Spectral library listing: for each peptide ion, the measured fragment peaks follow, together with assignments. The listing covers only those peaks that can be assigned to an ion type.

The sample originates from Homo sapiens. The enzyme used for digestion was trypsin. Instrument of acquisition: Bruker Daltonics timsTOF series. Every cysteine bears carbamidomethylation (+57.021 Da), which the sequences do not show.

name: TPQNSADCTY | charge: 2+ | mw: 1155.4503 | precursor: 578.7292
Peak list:
(262.087 79) "int. CT"
(265.118 50) "y2-18"
(283.126 221) "y2"
(327.163 54) "b3"
(340.161 73) "int. PQN"
(427.191 61) "int. PQNS"
(441.204 159) "b4"
(443.155 61) "y3"
(498.229 132) "int. PQNSA"
(510.231 97) "b5-18"
(528.239 328) "b5"
(558.189 44) "y4"
(581.264 232) "b6-18"
(582.260 228) "b6-17"
(599.275 364) "b6"
(613.258 268) "int. PQNSAD"
(696.291 170) "b7-18"
(697.275 156) "b7-17"
(714.302 1000) "b7"
(846.340 114) "a8"
(856.318 129) "b8-18"
(857.302 67) "b8-17"
(874.333 521) "b8"
(940.342 57) "y8-18"
(957.369 327) "b9-18"
(958.360 133) "y8"
(975.377 282) "b9"
//
Estimated probability: 0.95

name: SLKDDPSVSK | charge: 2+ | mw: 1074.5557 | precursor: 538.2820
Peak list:
(333.215 31) "y3"
(359.155 121) "int. KDD"
(363.176 45) "b7-18(2+)"
(371.189 43) "int. PSVS"
(426.235 34) "b4-18"
(429.715 101) "y8-17(2+)"
(438.224 585) "y8(2+)"
(494.768 200) "y9(2+)"
(499.282 48) "y5-18"
(517.295 999) "y5"
(541.262 103) "b5-18"
(559.269 740) "b5"
(632.320 205) "y6"
(656.325 33) "b6"
(725.342 89) "b7-18"
(729.338 153) "y7-18"
(743.352 168) "b7"
(747.346 1000) "y7"
(824.408 57) "b8-18"
(842.419 154) "b8"
(857.433 89) "y8-18"
(875.443 609) "y8"
(911.447 42) "b9-18"
(929.448 67) "b9"
//
Estimated probability: 0.99

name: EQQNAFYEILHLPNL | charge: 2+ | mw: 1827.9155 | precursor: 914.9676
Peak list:
(314.143 117) "int. QNA"
(343.195 621) "y3"
(456.273 123) "y4"
(482.195 251) "b4-18"
(500.204 183) "b4"
(553.231 1000) "b5-18"
(571.243 372) "b5"
(593.347 133) "y5"
(700.301 289) "b6-18"
(701.292 297) "b6-17"
(706.416 335) "y6"
(718.313 199) "b6"
(743.870 153) "b12(2+)"
(777.903 117) "y13-17(2+)"
(786.405 126) "y13(2+)"
(786.911 175) "y13(2+) isotope"
(819.502 247) "y7"
(906.450 152) "precursor-17(2+)"
(948.551 237) "y8"
(992.407 127) "b8-18"
(1111.614 283) "y9"
(1258.677 347) "y10"
//
Estimated probability: 0.99

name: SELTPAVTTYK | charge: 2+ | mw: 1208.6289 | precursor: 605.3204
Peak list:
(217.083 49) "b2"
(330.163 93) "b3"
(390.217 114) "y7(2+)"
(403.217 47) "a4"
(411.222 32) "y3"
(413.201 85) "b4-18"
(431.211 198) "b4"
(440.740 27) "y8(2+)"
(488.277 38) "y9-18(2+)"
(512.270 68) "y4"
(596.312 116) "precursor-18(2+)"
(599.297 26) "b6"
(611.338 49) "y5"
(682.379 24) "y6"
(761.425 17) "y7-18"
(779.426 1000) "y7"
(880.475 373) "y8"
(993.560 230) "y9"
//
Estimated probability: 0.99